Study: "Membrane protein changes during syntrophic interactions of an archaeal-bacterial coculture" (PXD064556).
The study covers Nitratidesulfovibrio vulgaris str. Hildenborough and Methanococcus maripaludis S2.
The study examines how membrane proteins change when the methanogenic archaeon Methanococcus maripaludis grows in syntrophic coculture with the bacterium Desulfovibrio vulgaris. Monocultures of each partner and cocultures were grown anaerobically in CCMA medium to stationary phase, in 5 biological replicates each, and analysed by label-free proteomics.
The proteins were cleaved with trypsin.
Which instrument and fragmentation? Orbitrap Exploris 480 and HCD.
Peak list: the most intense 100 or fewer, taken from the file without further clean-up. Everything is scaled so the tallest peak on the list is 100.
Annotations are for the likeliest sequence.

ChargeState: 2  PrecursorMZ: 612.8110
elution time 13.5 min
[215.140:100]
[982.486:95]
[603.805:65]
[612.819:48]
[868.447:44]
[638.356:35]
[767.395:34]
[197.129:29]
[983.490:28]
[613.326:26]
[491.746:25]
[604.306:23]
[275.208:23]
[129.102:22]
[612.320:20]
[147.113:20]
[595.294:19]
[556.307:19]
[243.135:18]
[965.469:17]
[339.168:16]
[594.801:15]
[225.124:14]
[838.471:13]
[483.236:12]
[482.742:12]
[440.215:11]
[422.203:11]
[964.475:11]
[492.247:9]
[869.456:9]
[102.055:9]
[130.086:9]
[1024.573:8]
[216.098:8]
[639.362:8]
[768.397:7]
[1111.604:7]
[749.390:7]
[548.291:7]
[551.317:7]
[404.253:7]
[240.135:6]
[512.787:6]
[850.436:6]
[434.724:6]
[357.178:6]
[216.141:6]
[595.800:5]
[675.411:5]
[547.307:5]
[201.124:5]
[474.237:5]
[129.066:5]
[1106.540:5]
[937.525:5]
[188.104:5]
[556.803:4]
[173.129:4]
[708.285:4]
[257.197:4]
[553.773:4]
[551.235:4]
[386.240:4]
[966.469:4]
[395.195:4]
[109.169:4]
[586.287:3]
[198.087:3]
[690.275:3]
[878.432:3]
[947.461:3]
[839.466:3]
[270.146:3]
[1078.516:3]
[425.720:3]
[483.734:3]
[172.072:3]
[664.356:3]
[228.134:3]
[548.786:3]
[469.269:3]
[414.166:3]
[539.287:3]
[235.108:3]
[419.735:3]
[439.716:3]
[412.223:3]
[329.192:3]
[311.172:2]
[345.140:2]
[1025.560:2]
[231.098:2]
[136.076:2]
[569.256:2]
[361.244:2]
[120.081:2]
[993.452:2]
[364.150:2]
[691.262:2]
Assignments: 147.113 y1+ +K | 275.208 y2+ +K | 404.253 y3+ +E | 551.317 y4+ +F | 638.356 y5+ +S | 767.395 y6+ +E | 868.447 y7+ +T | 434.724 y7++ | 982.486 y8+ +N | 491.746 y8++ | 548.291 y9++ +I | 243.135 b2+ +EI | 357.178 b3+ +N | 1078.516 b9+ | 129.102 y1-H2O+ | 130.086 y1-NH3+ | 257.197 y2-H2O+ | 386.240 y3-H2O+ | 311.172 y5-NH3++ | 749.390 y6-H2O+ | 850.436 y7-H2O+ | 425.720 y7-H2O++ | 964.475 y8-H2O+ | 965.469 y8-NH3+ | 482.742 y8-H2O++ | 483.236 y8-NH3++ | 539.287 y9-H2O++ | 225.124 b2-H2O+ | 339.168 b3-H2O+ | 440.215 b4-H2O+ | 569.256 b5-H2O+ | 102.055 a1+ | 215.140 a2+ | 603.805 precursor-H2O++ | 188.104 int. NT-CO | 198.087 int. NT-H2O | 216.098 int. NT | 228.134 int. IN | 231.098 int. TE | 235.108 int. SF | 345.140 int. NTE | 364.150 int. ESF | 492.247 int. SFEK | 120.081 imm. F | 216.141 a2+ iso1 | 483.734 y8-NH3++ iso1 | 604.306 precursor-H2O++ iso1 | 639.362 y5+ iso1 | 768.397 y6+ iso1 | 869.456 y7+ iso1 | 966.469 y8-NH3+ iso1 | 983.490 y8+ iso1
Peptide call: EINTESFEKK
Posterior probability: 0.99
Modified residues: none
Chemical formula: C53H85N13O20
Calculated monoisotopic mass: 1223.6034 Da
Precursor mass error: +3.3 ppm
Share of listed intensity explained: 69%
Bond coverage: 9 of 9
Protein: Signal recognition particle receptor FtsY (ftsY, Q6LZE6)
Taxon: Methanococcus maripaludis
Order not fixed by the main ion series: none